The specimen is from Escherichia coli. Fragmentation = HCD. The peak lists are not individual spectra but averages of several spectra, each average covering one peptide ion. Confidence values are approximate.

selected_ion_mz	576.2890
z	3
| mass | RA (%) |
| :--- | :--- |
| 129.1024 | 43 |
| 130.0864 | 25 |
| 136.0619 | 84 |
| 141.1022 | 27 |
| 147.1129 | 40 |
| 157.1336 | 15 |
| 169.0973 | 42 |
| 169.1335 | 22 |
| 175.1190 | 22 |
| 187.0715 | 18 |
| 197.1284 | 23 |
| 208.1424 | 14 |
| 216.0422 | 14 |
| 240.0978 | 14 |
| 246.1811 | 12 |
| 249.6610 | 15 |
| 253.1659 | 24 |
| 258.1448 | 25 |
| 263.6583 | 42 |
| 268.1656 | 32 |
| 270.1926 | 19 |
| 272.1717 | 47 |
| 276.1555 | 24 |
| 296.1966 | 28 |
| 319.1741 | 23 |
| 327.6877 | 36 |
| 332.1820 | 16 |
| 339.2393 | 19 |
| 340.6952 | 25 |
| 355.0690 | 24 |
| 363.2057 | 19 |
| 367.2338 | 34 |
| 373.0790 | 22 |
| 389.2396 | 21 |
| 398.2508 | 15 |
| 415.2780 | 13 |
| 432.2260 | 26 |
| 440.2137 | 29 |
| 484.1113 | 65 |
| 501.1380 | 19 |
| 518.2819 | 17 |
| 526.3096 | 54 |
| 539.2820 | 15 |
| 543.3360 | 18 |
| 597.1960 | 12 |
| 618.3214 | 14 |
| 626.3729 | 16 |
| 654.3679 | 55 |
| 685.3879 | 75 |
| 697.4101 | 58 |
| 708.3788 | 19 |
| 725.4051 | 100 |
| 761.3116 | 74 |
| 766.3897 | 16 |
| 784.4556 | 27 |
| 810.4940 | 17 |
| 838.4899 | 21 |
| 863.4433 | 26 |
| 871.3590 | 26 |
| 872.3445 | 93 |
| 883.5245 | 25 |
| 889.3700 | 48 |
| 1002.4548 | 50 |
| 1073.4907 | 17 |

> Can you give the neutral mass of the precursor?
From (m/z − 1.00728) × 3 we get 1725.845 Da.

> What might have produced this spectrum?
{"LRQQQALQY(ph)ELEK": "99%"}

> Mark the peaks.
{"y1": 147.1129, "y2": 276.1555, "y3": 389.2396, "y4": 518.2819, "y5": 761.3116, "y6": 889.3700, "y7": 1002.4548, "y8": 1073.4907, "b2": 270.1926, "b3": 398.2508, "b4": 526.3096, "b4++": 263.6583, "b5": 654.3679, "b5++": 327.6877, "b6": 725.4051, "b6++": 363.2057, "b7": 838.4899, "y1-H2O": 129.1024, "y1-NH3": 130.0864, "y2-H2O": 258.1448, "y6-H2O": 871.3590, "y6-NH3": 872.3445, "b2-NH3": 253.1659, "b5-NH3++": 319.1741, "b6-NH3": 708.3788, "a5": 626.3729, "a6": 697.4101, "a7": 810.4940, "int(Y(ph)E-H2O)": 355.0690, "int(Y(ph)E)": 373.0790, "int(QY(ph)E)": 501.1380, "immonium Y(ph)": 216.0422}

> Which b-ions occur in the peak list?
b2, b3, b4, b5, b6 and b7.

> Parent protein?
Z-ring associated protein G (zapG, P0ADW3), residues 28 to 40.

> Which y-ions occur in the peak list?
y1, y2, y3, y4, y5, y6, y7 and y8.